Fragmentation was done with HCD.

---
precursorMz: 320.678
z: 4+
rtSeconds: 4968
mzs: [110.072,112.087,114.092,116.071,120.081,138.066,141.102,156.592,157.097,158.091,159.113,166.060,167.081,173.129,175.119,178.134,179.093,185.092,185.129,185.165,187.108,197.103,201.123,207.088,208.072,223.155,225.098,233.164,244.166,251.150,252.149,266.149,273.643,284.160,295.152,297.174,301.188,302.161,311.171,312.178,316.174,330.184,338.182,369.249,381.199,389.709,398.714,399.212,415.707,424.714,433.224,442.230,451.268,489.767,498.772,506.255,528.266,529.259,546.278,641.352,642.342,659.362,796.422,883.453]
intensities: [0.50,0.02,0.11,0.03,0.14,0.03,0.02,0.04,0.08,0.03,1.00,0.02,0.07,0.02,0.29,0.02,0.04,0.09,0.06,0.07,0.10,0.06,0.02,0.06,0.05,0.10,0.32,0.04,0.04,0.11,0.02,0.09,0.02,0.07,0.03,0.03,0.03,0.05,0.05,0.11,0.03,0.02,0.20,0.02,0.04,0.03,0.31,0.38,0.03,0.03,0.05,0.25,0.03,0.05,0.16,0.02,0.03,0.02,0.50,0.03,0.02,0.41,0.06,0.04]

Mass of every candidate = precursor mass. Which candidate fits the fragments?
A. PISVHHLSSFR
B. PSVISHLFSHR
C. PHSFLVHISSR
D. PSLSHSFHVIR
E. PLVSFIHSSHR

PSVISHLFSHR, option B. Number of matched b and y ions: 4 for A, 17 for B, 2 for C, 2 for D and 7 for E.

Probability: 99%
Fragment annotation: 175.12 (y1), 312.18 (y2), 156.59 (y2++), 399.21 (y3), 546.28 (y4), 273.64 (y4++), 659.36 (y5), 330.18 (y5++), 796.42 (y6), 398.71 (y6++), 266.15 (y6+++), 883.45 (y7), 442.23 (y7++), 498.77 (y8++), 185.09 (b2), 284.16 (b3), 311.17 (b6++), 158.09 (y1-NH3), 381.20 (y3-H2O), 528.27 (y4-H2O), 641.35 (y5-H2O), 642.34 (y5-NH3), 389.71 (y6-H2O++), 433.22 (y7-H2O++), 489.77 (y8-H2O++), 167.08 (b2-H2O), 157.10 (a2), 316.17 (precursor-H2O++++), 159.11 (internal-SV-CO), 173.13 (internal-IS-CO), 187.11 (internal-SV), 197.10 (internal-SH-CO), 201.12 (internal-IS), 207.09 (internal-SH-H2O), 223.16 (internal-HL-CO), 225.10 (internal-SH), 251.15 (internal-HL), 338.18 (internal-ISH), 451.27 (internal-ISHL), 110.07 (Imm-H), 112.09 (Imm-R-NH3), 120.08 (Imm-F)